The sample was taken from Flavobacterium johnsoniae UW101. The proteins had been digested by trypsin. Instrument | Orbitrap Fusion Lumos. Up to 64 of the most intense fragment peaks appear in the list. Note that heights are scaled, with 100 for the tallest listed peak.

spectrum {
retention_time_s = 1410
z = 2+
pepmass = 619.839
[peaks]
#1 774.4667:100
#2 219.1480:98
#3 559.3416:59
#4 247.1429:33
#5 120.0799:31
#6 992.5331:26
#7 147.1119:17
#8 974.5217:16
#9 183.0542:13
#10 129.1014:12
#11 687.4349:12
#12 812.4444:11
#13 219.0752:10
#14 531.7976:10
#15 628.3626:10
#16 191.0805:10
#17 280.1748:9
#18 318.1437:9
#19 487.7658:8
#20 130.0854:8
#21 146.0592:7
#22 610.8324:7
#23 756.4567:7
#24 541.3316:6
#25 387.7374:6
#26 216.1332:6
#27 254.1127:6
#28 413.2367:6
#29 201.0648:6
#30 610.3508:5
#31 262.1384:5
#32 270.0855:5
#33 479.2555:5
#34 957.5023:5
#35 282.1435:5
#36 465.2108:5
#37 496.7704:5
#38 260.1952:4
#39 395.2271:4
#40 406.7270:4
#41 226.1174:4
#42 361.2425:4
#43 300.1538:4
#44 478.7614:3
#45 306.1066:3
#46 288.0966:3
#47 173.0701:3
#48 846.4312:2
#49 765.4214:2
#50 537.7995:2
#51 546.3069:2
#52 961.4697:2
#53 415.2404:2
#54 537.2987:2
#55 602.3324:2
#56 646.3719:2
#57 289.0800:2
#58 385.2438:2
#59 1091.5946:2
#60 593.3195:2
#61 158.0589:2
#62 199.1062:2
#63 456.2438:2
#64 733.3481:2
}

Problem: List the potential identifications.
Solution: FVW(diox)SKPTTIK [strong]

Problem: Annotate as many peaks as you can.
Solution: {"immonium F": 120.0799, "y1-H2O": 129.1014, "y1-NH3": 130.0854, "y1": 147.1119, "PT internal": 199.1062, "SK internal": 216.1332, "a2": 219.1480, "b2": 247.1429, "y2": 260.1952, "y5²⁺": 280.1748, "PTT-H2O internal": 282.1435, "W(diox)S-H2O internal": 288.0966, "PTT internal": 300.1538, "W(diox)S internal": 306.1066, "VW(diox) internal": 318.1437, "y3": 361.2425, "y7²⁺": 387.7374, "PTTI internal": 413.2367, "b3": 465.2108, "y8-H2O²⁺": 487.7658, "y8²⁺": 496.7704, "y9-H2O²⁺": 537.2987, "y9-H2O²⁺ M+1": 537.7995, "y5-H2O": 541.3316, "y9²⁺": 546.3069, "y5": 559.3416, "precursor-H2O²⁺": 610.8324, "y6": 687.4349, "y7-H2O": 756.4567, "y7": 774.4667, "b8-H2O": 961.4697, "y8-H2O": 974.5217, "y8": 992.5331, "y9": 1091.5946}

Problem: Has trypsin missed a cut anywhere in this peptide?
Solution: None were missed.